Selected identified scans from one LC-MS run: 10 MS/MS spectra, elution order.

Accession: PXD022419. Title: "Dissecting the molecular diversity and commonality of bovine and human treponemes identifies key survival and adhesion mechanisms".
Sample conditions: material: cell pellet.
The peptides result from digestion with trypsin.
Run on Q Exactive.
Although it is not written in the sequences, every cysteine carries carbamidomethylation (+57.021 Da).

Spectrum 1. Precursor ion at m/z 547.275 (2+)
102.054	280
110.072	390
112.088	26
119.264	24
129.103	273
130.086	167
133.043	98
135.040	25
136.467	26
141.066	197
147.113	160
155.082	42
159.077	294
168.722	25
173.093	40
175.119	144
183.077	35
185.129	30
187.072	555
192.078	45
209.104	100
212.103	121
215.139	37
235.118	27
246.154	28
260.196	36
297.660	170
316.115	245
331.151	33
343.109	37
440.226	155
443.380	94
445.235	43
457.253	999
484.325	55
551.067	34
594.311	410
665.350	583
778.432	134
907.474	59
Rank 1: GEEIAHPNAR - 0.99
Bond coverage: 7 of 9
Observed mass: 1092.535 Da
Order taken from the database: G1-E2, P7-N8
Peak labels: {"y1": 175.119, "y2": 246.154, "y4": 457.253, "y5": 594.311, "y5(2+)": 297.660, "y6": 665.350, "y7": 778.432, "y8": 907.474, "b2": 187.072, "b3": 316.115, "y4-NH3": 440.226, "y8-H2O(2+)": 445.235, "a2": 159.077, "int(IA)": 185.129, "int(AH)": 209.104, "int(PN)": 212.103, "int(HP)": 235.118, "Imm-E": 102.054, "Imm-H": 110.072, "Imm-R-NH3": 112.088}

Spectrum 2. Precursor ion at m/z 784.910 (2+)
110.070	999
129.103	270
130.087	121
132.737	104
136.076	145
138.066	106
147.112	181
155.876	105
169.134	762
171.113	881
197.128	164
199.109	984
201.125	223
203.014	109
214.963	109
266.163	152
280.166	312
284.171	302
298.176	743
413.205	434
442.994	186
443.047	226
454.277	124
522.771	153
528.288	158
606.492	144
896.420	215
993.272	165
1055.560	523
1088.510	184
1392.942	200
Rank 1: TPVTDPVQNYAVHK - 0.90
Bond coverage: 6 of 13
Observed mass: 1567.805 Da
Order taken from the database: T1-P2, T4-D5, P6-Y10, A11-V12
Peak labels: {"y1": 147.112, "y2": 284.171, "y4": 454.277, "y9": 1055.560, "y9(2+)": 528.288, "b2": 199.109, "b3": 298.176, "y1-H2O": 129.103, "y1-NH3": 130.087, "y2-H2O": 266.163, "b3-H2O": 280.166, "a2": 171.113, "int(PV-CO)": 169.134, "int(PV)": 197.128, "int(VT)": 201.125, "int(PVTD)": 413.205, "Imm-H": 110.070, "Imm-Y": 136.076}

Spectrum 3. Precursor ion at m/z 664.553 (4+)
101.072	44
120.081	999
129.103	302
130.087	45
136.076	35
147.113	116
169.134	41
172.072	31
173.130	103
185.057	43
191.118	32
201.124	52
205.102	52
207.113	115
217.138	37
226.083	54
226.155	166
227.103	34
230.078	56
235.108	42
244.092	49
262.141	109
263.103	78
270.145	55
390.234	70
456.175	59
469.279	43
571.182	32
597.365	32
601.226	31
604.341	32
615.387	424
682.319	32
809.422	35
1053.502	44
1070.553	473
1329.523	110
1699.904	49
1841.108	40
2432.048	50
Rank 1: LSSFGNSDSAFDNENPENDPKKDK - 0.90
Bond coverage: 6 of 23
Observed mass: 2654.183 Da
Order taken from the database: L1-S2, S3-N15, P16-D19, P20-K21
Peak labels: {"y1": 147.113, "y2": 262.141, "y3": 390.234, "y5": 615.387, "y9": 1070.553, "b2": 201.124, "y1-H2O": 129.103, "y1-NH3": 130.087, "y5-H2O": 597.365, "b3-H2O": 270.145, "a2": 173.130, "int(GN)": 172.072, "int(SF-CO)": 207.113, "int(NE-H2O)": 226.083, "int(PK)": 226.155, "int(PE)": 227.103, "int(DN)": 230.078, "int(SF)": 235.108, "int(NE)": 244.092, "int(FD)": 263.103, "int(PEND)": 456.175, "int(DPKK)": 469.279, "Imm-F": 120.081}

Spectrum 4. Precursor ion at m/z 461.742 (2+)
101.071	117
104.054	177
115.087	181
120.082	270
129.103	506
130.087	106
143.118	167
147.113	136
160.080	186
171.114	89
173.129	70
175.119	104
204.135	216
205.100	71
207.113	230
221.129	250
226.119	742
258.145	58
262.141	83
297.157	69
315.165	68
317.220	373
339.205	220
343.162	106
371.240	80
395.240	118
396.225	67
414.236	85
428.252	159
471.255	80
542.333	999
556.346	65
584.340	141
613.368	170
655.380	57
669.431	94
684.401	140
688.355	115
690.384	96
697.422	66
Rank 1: MTGLMLEK - 0.90
Bond coverage: 3 of 7
Observed mass: 921.469 Da
Order taken from the database: G3-E7
Peak labels: {"y1": 147.113, "y6": 690.384, "y7(2+)": 396.225, "y1-H2O": 129.103, "y1-NH3": 130.087, "y2-H2O": 258.145, "a2": 205.100, "Imm-M": 104.054}
Probably co-isolated: IKDGIGLAAPQIGK (3+), giving y2 204.135, y3 317.220, b4 414.236, y5 542.333, b6 584.340, y6 613.368, y7 684.401, b7 697.422

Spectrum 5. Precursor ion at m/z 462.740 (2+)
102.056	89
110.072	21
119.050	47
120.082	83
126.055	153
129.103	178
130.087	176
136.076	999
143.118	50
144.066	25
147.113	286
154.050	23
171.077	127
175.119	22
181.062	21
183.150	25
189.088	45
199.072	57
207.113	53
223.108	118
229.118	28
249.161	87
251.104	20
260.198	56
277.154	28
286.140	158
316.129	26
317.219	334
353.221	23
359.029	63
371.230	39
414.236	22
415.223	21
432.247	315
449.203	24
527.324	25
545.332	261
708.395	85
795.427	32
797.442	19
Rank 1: ESYLDGLK - 0.99
Bond coverage: 7 of 7
Observed mass: 923.465 Da
Order taken from the database: none
Peak labels: {"y1": 147.113, "y2": 260.198, "y3": 317.219, "y4": 432.247, "y5": 545.332, "y6": 708.395, "y7": 795.427, "y1-H2O": 129.103, "y1-NH3": 130.087, "y4-H2O": 414.236, "y4-NH3": 415.223, "y5-H2O": 527.324, "b2-H2O": 199.072, "a1": 102.056, "a2": 189.088, "int(SY-CO)": 223.108, "int(LD)": 229.118, "int(YL-CO)": 249.161, "int(SY)": 251.104, "int(YL)": 277.154, "int(LDG)": 286.140, "int(YLDG)": 449.203, "Imm-Y": 136.076}

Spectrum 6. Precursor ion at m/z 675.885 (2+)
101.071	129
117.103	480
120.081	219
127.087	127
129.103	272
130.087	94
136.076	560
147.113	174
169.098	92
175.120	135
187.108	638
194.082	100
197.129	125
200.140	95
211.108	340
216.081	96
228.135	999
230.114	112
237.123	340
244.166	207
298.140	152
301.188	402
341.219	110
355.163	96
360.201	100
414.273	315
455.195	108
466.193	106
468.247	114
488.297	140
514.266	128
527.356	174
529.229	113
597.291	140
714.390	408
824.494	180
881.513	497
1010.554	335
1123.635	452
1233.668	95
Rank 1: VQLEGPAEIIGPK - 0.99
Bond coverage: 9 of 12
Observed mass: 1349.755 Da
Order taken from the database: V1-Q2, P6-E8
Peak labels: {"y1": 147.113, "y2": 244.166, "y3": 301.188, "y4": 414.273, "y5": 527.356, "y8": 824.494, "y9": 881.513, "y10": 1010.554, "y11": 1123.635, "b2": 228.135, "b3": 341.219, "y1-H2O": 129.103, "y1-NH3": 130.087, "b2-NH3": 211.108, "a2": 200.140, "int(PA)": 169.098, "int(PAE)": 298.140, "int(EGPA)": 355.163, "Imm-Q": 101.071}

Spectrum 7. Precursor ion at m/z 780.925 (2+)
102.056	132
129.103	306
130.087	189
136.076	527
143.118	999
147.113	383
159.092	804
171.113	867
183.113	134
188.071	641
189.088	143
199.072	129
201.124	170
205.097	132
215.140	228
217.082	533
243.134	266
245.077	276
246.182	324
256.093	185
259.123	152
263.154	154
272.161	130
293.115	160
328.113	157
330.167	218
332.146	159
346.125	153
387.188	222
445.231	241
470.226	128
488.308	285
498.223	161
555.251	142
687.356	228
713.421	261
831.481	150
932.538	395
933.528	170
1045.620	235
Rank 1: LGTDELTTEILEVK - 0.99
Bond coverage: 9 of 13
Observed mass: 1559.835 Da
Order taken from the database: L1-G2, T8-I10, L11-E12
Peak labels: {"y1": 147.113, "y2": 246.182, "y4": 488.308, "y7": 831.481, "y8": 932.538, "y9": 1045.620, "b2": 171.113, "b3": 272.161, "b4": 387.188, "y1-H2O": 129.103, "y1-NH3": 130.087, "y12-NH3(2+)": 687.356, "b5-H2O": 498.223, "a2": 143.118, "int(TD-CO)": 189.088, "int(TD-H2O)": 199.072, "int(LT)": 215.140, "int(TD)": 217.082, "int(EL)": 243.134, "int(DE)": 245.077, "int(TDE-H2O)": 328.113, "int(TTE)": 332.146, "int(TDE)": 346.125, "int(ELTT)": 445.231, "Imm-E": 102.056}

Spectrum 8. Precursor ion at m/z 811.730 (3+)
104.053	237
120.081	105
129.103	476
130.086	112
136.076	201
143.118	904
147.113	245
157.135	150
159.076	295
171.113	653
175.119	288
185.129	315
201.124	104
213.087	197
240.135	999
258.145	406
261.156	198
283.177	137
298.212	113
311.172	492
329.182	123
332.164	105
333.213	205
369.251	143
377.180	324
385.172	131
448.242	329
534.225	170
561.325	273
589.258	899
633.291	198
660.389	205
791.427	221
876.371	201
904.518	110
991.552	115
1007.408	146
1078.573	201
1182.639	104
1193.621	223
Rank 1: LAIALAEKEGADMLMATDPDSDR - 0.90
Bond coverage: 9 of 22
Observed mass: 2432.168 Da
Order taken from the database: L1-A2, L5-D12, M13-L14, A16-D18, P19-D20, S21-D22
Peak labels: {"y1": 175.119, "y3": 377.180, "y5": 589.258, "y8": 876.371, "y9": 1007.408, "b2": 185.129, "b3": 298.212, "b4": 369.251, "b12": 1182.639, "a2": 157.135, "int(ATDP)": 385.172, "Imm-M": 104.053}
Probably co-isolated: GLSAVDSSLMVIDSVK (2+), giving y1 147.113, b2 171.113, b3 258.145, b4 329.182, y3 333.213, y4 448.242, y5 561.325, y6 660.389, y8 904.518, y9 991.552

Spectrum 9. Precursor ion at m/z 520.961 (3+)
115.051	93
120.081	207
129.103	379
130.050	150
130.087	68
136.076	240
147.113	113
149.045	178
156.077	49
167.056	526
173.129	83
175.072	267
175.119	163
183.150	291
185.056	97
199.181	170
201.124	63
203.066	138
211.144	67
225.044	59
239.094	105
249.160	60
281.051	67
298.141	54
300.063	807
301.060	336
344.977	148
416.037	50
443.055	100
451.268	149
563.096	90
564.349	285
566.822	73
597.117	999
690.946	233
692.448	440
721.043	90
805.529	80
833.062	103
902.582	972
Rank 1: DSLIDDPIKLYLR - 0.99
Bond coverage: 8 of 12
Observed mass: 1559.861 Da
Order taken from the database: D1-S2, Y11-L12
Peak labels: {"y1": 175.119, "y3": 451.268, "y4": 564.349, "y5": 692.448, "y6": 805.529, "y7": 902.582, "y9(2+)": 566.822, "b2": 203.066, "b2-H2O": 185.056, "b3-H2O": 298.141, "a2": 175.072, "Imm-Y": 136.076}

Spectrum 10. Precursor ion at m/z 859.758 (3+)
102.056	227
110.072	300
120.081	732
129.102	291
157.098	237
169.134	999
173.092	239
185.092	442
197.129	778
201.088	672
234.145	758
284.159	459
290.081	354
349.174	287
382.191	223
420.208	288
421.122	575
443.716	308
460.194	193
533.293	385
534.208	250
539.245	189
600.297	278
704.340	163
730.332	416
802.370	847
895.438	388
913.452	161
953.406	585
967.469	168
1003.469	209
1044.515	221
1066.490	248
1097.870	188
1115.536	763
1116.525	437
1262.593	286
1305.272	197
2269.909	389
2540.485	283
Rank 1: EAIPFHFAMAISPVICEMLADSK - 0.99
Bond coverage: 11 of 22
Observed mass: 2576.252 Da
Order taken from the database: E1-A2, I3-A8, I11-S12, P13-V14, C16-M18, S22-K23
Peak labels: {"y2": 234.145, "y3": 349.174, "y4": 420.208, "y5": 533.293, "y8": 953.406, "y9": 1066.490, "y11": 1262.593, "b2": 201.088, "b8": 913.452, "b9": 1044.515, "b10": 1115.536, "y1-H2O": 129.102, "b8-H2O": 895.438, "a1": 102.056, "a2": 173.092, "int(SP-CO)": 157.098, "int(PV-CO)": 169.134, "int(SP)": 185.092, "int(PV)": 197.129, "int(SPV)": 284.159, "int(CE)": 290.081, "int(PFH)": 382.191, "int(CEM)": 421.122, "int(ICEM)": 534.208, "int(PFHFA)": 600.297, "int(PVICEM)": 730.332, "Imm-H": 110.072, "Imm-F": 120.081}